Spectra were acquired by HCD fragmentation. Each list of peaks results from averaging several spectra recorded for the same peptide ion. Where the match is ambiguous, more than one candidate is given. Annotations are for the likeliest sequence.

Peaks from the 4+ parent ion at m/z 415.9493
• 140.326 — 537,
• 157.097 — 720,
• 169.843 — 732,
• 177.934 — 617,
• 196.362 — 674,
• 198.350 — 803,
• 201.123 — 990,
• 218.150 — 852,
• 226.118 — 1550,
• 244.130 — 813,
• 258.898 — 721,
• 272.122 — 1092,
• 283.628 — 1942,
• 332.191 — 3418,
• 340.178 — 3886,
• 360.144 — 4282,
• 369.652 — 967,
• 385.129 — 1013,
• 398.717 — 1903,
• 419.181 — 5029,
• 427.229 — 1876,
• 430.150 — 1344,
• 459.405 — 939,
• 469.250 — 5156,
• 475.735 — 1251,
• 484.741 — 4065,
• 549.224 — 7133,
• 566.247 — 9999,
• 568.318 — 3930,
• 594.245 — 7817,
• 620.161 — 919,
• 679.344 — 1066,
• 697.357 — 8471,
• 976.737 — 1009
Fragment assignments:
y2 218.150
y3 332.191
y4 469.250
y5 568.318
y6 697.357
y7^2+ 398.717
y8^2+ 427.229
y9^2+ 484.741
y2-NH3 201.123
y6-H2O 679.344
y6-H2O^2+ 340.178
y9-H2O^2+ 475.735
int. GV 157.097
int. VDG 272.122
Proposed peptide: FN[-17.0265]WYVDGVEVHNAK (99%)
Modifications: ammonia loss on N2 | Molecular formula: C78H105N19O22 | Calculated mass: 1659.7682 Da | Share of listed intensity explained: 44% | Cleavages seen: 8 of 13